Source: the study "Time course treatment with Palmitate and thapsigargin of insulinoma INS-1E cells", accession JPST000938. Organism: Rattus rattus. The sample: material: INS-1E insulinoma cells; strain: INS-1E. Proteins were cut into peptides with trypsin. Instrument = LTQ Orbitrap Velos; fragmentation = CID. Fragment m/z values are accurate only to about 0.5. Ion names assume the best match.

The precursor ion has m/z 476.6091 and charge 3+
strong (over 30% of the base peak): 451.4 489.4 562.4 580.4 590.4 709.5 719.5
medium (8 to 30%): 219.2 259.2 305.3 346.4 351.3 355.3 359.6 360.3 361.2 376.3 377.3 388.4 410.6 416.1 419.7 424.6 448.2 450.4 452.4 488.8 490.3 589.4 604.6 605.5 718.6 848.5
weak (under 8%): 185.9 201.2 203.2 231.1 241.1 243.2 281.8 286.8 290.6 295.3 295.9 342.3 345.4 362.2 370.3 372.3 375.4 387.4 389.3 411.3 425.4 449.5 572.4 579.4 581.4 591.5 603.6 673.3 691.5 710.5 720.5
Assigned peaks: [(451.4, "y1"), (580.4, "y2"), (709.5, "y3"), (355.3, "y3++"), (419.7, "y4++"), (376.3, "b1"), (590.4, "b3"), (719.5, "b4"), (360.3, "b4++"), (848.5, "b5"), (572.4, "b3-H2O"), (351.3, "b4-H2O++"), (562.4, "a3"), (489.4, "b2 or b6++"), (452.4, "y1 isotope"), (581.4, "y2 isotope"), (591.5, "b3 isotope"), (710.5, "y3 isotope"), (720.5, "b4 isotope")]
Ranked matches:
1. (+304.21)-AITEEEK(+304.21) (0.99)
Molecular formula: C48[13C]14H106N14[15N]2O21; Calculated monoisotopic mass: 1426.8129 Da; Precursor error: -5.2 ppm; Measured neutral mass: 1426.805 Da; Residues the ladder does not order: I2-T3